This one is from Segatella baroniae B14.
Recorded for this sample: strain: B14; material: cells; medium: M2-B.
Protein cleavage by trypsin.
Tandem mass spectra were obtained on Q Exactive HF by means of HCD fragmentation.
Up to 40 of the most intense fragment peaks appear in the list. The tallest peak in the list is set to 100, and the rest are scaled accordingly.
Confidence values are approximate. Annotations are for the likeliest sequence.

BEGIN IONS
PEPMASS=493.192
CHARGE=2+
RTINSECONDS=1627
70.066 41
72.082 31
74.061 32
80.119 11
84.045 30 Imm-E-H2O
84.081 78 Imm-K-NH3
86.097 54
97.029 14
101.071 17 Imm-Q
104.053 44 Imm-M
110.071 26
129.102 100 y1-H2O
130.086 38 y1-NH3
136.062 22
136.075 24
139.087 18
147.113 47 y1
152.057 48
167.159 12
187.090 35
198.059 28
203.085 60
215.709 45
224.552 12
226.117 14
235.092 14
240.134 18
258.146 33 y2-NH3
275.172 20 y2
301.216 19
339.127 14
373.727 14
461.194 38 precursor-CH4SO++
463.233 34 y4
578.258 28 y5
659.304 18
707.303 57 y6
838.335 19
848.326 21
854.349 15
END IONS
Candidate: M[Oxidation]MEDGMQK [medium] or MM[Oxidation]EDGMQK [very low]
Positional isomers that this scan does not fully resolve.
Species: Segatella baroniae; Observed mass: 984.369 Da